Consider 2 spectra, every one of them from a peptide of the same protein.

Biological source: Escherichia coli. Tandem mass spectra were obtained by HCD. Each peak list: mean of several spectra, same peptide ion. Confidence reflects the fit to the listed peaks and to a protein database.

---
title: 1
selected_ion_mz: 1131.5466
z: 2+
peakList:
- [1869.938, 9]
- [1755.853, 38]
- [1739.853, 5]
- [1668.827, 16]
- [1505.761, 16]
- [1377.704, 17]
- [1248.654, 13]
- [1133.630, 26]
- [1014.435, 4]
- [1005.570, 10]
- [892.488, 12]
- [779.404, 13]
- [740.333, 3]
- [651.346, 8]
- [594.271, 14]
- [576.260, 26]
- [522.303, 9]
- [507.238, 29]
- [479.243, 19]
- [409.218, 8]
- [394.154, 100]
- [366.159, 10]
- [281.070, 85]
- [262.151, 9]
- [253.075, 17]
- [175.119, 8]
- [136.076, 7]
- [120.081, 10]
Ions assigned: 175.119 -> y_1 +R; 262.151 -> y_2 +S; 409.218 -> y_3 +F; 522.303 -> y_4 +L; 651.346 -> y_5 +E; 779.404 -> y_6 +Q; 892.488 -> y_7 +L; 1005.570 -> y_8 +L; 1133.630 -> y_10 +GA; 1248.654 -> y_11 +D; 1377.704 -> y_12 +E; 1505.761 -> y_13 +Q; 1668.827 -> y_14 +Y; 1755.853 -> y_15 +S; 281.070 -> b_2 +C[+39.9949]H; 394.154 -> b_3 +L; 507.238 -> b_4 +I; 594.271 -> b_5 +S; 1014.435 -> b_8 +YQE; 576.260 -> b_5-H2O; 253.075 -> a_2; 366.159 -> a_3; 479.243 -> a_4; 120.081 -> F immonium; 136.076 -> Y immonium
Assignment: C[+39.9949]HLISYQEDGALLQELFSR
Reliability: confident
Also possible: none

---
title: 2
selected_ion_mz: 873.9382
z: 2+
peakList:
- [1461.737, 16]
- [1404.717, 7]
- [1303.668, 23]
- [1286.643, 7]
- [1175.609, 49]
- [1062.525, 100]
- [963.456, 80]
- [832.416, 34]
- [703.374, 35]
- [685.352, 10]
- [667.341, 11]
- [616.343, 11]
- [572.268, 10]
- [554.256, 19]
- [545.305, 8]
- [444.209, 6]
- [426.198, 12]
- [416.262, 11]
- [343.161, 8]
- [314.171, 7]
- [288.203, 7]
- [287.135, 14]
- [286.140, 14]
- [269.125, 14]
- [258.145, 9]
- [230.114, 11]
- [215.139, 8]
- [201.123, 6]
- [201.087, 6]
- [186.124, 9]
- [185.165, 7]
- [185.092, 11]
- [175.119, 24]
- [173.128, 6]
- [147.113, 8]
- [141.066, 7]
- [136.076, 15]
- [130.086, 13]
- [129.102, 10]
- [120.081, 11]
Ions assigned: 175.119 -> y_1 +R; 288.203 -> y_2 +I; 416.262 -> y_3 +Q; 545.305 -> y_4 +E; 616.343 -> y_5 +A; 703.374 -> y_6 +S; 832.416 -> y_7 +E; 963.456 -> y_8 +M; 1062.525 -> y_9 +V; 1175.609 -> y_10 +I; 1303.668 -> y_11 +Q; 1404.717 -> y_12 +T; 1461.737 -> y_13 +G; 286.140 -> b_3 +DGI; 343.161 -> b_4 +G; 444.209 -> b_5 +T; 572.268 -> b_6 +Q; 685.352 -> b_7 +I; 1286.643 -> y_11-NH3; 426.198 -> b_5-H2O; 554.256 -> b_6-H2O; 667.341 -> b_7-H2O; 258.145 -> a_3; 201.087 -> internal AE; 230.114 -> internal TQ; 269.125 -> internal GTQ-H2O; 287.135 -> internal GTQ
Assignment: DGIGTQIVMESAEQIR
Reliability: confident
Also possible: none

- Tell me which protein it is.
  Amino-acid acetyltransferase (argA, P0A6C5).

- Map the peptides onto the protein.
  CHLISYQEDGALLQELFSR (265-283), DGIGTQIVMESAEQIR (284-299).

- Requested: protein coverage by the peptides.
  A total of 35 of 443 residues (8%).